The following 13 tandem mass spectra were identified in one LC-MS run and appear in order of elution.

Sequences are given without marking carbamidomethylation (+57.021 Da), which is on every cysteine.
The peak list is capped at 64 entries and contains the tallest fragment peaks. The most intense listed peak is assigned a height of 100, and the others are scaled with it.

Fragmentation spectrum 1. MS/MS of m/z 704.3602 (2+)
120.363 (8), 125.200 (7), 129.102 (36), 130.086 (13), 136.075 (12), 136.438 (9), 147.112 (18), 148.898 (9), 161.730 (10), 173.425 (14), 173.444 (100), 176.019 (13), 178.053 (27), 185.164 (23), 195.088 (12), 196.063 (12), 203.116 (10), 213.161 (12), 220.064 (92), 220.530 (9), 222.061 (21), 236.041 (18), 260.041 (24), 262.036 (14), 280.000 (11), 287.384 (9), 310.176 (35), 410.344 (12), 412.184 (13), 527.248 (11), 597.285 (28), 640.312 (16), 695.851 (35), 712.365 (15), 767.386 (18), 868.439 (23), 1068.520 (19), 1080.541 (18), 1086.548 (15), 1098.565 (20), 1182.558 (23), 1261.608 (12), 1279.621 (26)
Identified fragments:
mz,ion
147.112,y1
310.176,y2
597.285,y5
767.386,y7
868.439,y8
1068.520,y10
1182.558,y11
1279.621,y12
640.312,y12 2+
712.365,b7
1261.608,b12
129.102,y1-H2O
130.086,y1-NH3
1080.541,b11-H2O
695.851,precursor-NH3 2+
412.184,int(PNAE)
136.075,imm(Y)
Suggested sequence: KPNAETAVASEYK
ID confidence: 99%
Precursor neutral mass: 1406.706 Da

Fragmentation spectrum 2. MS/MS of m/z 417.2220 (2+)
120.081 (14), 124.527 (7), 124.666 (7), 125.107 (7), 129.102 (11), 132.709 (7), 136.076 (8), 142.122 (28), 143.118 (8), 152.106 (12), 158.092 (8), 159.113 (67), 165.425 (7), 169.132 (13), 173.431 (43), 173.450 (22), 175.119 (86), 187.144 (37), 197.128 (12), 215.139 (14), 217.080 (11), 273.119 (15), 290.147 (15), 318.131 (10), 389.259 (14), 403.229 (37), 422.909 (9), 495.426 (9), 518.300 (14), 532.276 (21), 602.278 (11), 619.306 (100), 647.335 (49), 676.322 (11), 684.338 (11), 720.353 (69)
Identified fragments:
mz,ion
175.119,y1
290.147,y2
403.229,y3
532.276,y4
619.306,y5
720.353,y6
215.139,b2
158.092,y1-NH3
273.119,y2-NH3
602.278,y5-NH3
197.128,b2-H2O
187.144,a2
217.080,int(SE)
318.131,int(TSE)
Suggested sequence: LTSELDR
ID confidence: 99%
Precursor neutral mass: 832.429 Da

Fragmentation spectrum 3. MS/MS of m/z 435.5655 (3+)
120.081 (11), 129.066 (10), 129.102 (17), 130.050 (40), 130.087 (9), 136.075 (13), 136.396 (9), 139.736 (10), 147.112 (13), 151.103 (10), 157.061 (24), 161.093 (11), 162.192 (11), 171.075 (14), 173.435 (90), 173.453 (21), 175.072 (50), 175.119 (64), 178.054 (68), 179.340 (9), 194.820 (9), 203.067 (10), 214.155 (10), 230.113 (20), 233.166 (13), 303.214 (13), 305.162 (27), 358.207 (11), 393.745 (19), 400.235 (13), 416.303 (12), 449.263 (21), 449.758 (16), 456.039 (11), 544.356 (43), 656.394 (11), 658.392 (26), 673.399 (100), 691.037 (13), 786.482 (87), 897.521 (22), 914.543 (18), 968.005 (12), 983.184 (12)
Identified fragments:
mz,ion
147.112,y1
303.214,y2
416.303,y3
544.356,y4
673.399,y5
786.482,y6
393.745,y6 2+
914.543,y7
203.067,b2
129.102,y1-H2O
130.087,y1-NH3
897.521,y7-NH3
449.263,y7-NH3 2+
175.072,a2
Suggested sequence: DSSTQIEQLRK
ID confidence: 99%
Precursor neutral mass: 1303.675 Da

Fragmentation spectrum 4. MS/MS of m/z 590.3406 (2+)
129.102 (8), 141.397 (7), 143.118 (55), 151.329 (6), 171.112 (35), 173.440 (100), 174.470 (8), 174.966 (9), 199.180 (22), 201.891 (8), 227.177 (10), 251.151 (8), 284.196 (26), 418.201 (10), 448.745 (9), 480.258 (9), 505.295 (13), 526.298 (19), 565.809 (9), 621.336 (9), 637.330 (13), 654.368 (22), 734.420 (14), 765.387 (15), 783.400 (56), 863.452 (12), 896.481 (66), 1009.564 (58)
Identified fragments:
mz,ion
526.298,y4
783.400,y6
896.481,y7
448.745,y7 2+
1009.564,y8
171.112,b2
284.196,b3
129.102,y1-H2O
637.330,y5-NH3
765.387,y6-H2O
143.118,a2
199.180,int(LL-CO)
227.177,int(LL)
251.151,int(HL)
Suggested sequence: AVLLEQHLEK
ID confidence: 99%
Precursor neutral mass: 1178.667 Da

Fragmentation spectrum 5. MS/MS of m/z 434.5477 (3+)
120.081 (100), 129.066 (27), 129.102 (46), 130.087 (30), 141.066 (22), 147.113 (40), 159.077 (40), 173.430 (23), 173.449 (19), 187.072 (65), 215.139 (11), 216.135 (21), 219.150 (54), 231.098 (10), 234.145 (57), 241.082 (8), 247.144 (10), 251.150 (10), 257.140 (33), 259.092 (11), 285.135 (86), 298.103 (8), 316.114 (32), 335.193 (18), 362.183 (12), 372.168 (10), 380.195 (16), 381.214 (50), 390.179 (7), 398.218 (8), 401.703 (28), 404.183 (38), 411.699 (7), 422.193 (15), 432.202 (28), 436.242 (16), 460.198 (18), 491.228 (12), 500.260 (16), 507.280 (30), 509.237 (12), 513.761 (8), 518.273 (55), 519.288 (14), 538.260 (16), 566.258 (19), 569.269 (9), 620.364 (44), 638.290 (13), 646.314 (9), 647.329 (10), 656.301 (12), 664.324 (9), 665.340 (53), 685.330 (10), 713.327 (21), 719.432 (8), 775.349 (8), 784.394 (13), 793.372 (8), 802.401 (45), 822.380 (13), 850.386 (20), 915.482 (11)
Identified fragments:
mz,ion
147.113,y1
234.145,y2
381.214,y3
518.273,y4
665.340,y5
802.401,y6
401.703,y6 2+
915.482,y7
129.066,b2
129.102,y1-H2O
130.087,y1-NH3
216.135,y2-H2O
500.260,y4-H2O
647.329,y5-H2O
784.394,y6-H2O
513.761,y8-H2O 2+
298.103,int(GEE-H2O)
316.114,int(GEE)
362.183,int(EIH-H2O)
372.168,int(HFS)
380.195,int(EIH)
398.218,int(IHF)
422.193,int(HFH)
432.202,int(FHF)
509.237,int(EEIH)
120.081,imm(F)
Suggested sequence: AGEEIHFHFSK
ID confidence: 99%
Precursor neutral mass: 1300.621 Da

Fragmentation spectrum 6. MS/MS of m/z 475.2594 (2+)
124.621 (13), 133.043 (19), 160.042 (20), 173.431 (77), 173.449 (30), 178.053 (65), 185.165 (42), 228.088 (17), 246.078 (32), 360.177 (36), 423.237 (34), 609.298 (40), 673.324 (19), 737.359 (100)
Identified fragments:
mz,ion
423.237,y3
609.298,y5
737.359,y6
360.177,y6-H2O 2+
185.165,a2
Suggested sequence: IVQADFTR
ID confidence: 90%
Precursor neutral mass: 948.504 Da

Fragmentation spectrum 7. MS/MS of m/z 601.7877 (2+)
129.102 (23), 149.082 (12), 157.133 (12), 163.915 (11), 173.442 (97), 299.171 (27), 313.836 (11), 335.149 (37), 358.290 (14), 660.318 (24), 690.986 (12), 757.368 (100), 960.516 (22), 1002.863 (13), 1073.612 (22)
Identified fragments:
mz,ion
335.149,y2
660.318,y5
757.368,y6
299.171,b3
157.133,a2
Suggested sequence: ALNM[Oxidation]PPLDCR
ID confidence: 90%
Precursor neutral mass: 1201.561 Da

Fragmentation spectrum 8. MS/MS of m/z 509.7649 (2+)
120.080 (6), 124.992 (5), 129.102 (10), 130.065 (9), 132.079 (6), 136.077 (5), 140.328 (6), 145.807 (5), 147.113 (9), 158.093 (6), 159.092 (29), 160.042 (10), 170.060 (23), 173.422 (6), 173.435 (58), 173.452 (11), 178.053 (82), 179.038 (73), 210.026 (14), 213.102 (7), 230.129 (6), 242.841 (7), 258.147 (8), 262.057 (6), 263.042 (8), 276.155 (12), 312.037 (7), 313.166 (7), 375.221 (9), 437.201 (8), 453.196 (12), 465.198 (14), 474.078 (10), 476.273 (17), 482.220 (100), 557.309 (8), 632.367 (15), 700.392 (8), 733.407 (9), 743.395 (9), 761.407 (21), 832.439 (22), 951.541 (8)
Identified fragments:
mz,ion
147.113,y1
276.155,y2
375.221,y3
476.273,y4
632.367,y6
761.407,y7
832.439,y8
129.102,y1-H2O
258.147,y2-H2O
743.395,y7-H2O
230.129,a2
159.092,imm(W)
Suggested sequence: WAEGVTVEK
ID confidence: 99%
Precursor neutral mass: 1017.515 Da

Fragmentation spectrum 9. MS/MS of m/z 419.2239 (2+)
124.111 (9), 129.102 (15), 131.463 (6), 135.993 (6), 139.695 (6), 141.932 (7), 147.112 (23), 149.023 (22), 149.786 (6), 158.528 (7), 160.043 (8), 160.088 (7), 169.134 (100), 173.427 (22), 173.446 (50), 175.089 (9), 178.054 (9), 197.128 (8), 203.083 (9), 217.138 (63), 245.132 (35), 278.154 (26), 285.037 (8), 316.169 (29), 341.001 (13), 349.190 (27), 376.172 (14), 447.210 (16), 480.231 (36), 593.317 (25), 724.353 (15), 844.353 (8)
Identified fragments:
mz,ion
147.112,y1
278.154,y2
349.190,y3
480.231,y4
593.317,y5
724.353,y6
245.132,b2
129.102,y1-H2O
217.138,a2
316.169,int(IMA)
376.172,int(MIM)
447.210,int(MIMA)
Suggested sequence: LMIMAMK
ID confidence: 99%
Precursor neutral mass: 836.433 Da

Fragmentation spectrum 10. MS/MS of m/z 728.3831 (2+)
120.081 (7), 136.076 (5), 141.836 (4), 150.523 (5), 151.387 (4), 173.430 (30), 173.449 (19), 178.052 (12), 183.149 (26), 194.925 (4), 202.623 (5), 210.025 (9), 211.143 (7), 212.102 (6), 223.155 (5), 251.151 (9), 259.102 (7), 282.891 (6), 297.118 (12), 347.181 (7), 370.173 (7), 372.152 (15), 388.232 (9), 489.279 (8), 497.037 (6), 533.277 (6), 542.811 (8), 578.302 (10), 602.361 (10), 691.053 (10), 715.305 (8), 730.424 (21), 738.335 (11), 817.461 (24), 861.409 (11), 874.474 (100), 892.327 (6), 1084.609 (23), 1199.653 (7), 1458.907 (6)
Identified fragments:
mz,ion
388.232,y4
489.279,y5
602.361,y6
730.424,y8
817.461,y9
874.474,y10
1084.609,y12
542.811,y12 2+
372.152,b5
297.118,b4-H2O
183.149,int(PI-CO)
211.143,int(PI)
212.102,int(GGP)
259.102,int(GSGG)
Suggested sequence: [Acetyl]-AGSGGPIGSGALTGGVR
ID confidence: 90%
Precursor neutral mass: 1454.752 Da

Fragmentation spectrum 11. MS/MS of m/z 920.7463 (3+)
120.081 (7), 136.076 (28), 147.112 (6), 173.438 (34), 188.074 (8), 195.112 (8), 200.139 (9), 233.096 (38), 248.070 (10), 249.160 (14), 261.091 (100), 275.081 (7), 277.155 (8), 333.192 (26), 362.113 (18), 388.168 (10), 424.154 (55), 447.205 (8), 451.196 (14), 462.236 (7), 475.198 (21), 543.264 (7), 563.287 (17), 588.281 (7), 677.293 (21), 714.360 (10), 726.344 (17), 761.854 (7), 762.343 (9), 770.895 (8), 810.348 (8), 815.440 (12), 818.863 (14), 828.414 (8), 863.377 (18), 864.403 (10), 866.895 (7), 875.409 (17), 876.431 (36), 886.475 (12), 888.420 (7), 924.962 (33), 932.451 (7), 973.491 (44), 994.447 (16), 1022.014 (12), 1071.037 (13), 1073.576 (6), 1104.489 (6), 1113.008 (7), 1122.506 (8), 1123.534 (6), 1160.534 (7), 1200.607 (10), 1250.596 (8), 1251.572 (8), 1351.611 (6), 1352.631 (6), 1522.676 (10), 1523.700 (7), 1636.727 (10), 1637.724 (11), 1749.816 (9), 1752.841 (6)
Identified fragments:
mz,ion
147.112,y1
333.192,y2
462.236,y3
563.287,y4
726.344,y5
994.447,y7
1122.506,y8
1351.611,y10
1522.676,y12
761.854,y12 2+
1636.727,y13
818.863,y13 2+
1749.816,y14
875.409,y14 2+
1250.596,y20 2+
261.091,b2
424.154,b3
1104.489,y8-H2O
810.348,y13-NH3 2+
866.895,y14-NH3 2+
1160.534,y19-NH3 2+
233.096,a2
248.070,int(SC)
249.160,int(YL-CO)
275.081,int(CN)
277.155,int(YL)
362.113,int(SCN)
388.168,int(CNI)
475.198,int(LSCN)
136.076,imm(Y)
1637.724,y13 M+1
Suggested sequence: MEYLSCNILNGNTQQMHYTEWK
ID confidence: 99%
Precursor neutral mass: 2759.217 Da

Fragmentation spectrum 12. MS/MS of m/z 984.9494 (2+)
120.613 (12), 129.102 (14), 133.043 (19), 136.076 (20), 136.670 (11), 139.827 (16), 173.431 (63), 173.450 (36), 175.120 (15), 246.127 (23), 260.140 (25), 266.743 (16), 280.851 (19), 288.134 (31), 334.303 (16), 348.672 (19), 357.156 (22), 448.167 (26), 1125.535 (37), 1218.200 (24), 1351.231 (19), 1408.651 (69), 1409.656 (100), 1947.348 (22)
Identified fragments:
mz,ion
175.120,y1
1125.535,y9
1408.651,y12
288.134,b2
448.167,b3
260.140,a2
133.043,imm(C(cam))
136.076,imm(Y)
1409.656,y12 M+1
Suggested sequence: TWCLPADWGDLQTYSR
ID confidence: 90%
Precursor neutral mass: 1967.884 Da

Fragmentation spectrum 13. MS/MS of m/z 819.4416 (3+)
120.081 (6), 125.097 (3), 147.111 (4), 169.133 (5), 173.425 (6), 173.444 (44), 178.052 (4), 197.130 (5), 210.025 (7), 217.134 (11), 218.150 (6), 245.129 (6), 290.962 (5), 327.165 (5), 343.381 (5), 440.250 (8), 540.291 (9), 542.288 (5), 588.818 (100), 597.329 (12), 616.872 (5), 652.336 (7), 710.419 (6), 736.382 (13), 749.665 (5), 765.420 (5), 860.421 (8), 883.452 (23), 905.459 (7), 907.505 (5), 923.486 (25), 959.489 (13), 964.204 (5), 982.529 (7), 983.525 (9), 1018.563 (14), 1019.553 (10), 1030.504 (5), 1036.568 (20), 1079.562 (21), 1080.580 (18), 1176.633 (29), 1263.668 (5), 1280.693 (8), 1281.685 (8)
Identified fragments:
mz,ion
147.111,y1
218.150,y2
736.382,y8
883.452,y9
982.529,y10
1079.562,y11
540.291,y11 2+
1176.633,y12
588.818,y12 2+
440.250,b4
765.420,b7
923.486,b9
1036.568,b10
1280.693,b12
1018.563,b10-H2O
1019.553,b10-NH3
1263.668,b12-NH3
169.133,int(PV-CO)
197.130,int(PV)
217.134,int(PF-CO)
245.129,int(PF)
327.165,int(PQT)
597.329,int(PLDTGI)
120.081,imm(F)
1281.685,b12 M+1
Suggested sequence: LPQTPLDTGIPFPPVFSSSSAVAK
ID confidence: 90%
Precursor neutral mass: 2455.303 Da

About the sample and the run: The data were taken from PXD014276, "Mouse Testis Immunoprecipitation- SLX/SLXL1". Biological source: Mus musculus. Testis lysate IP with SLX/SLXL1 antibody on protein A Dynabeads, on-bead trypsin digestion, C18 desalting, nano LC (C18 50 cm, 180 min gradient), Orbitrap Fusion, data-dependent CID. The digest was prepared with trypsin. For these spectra the fragmentation method was HCD.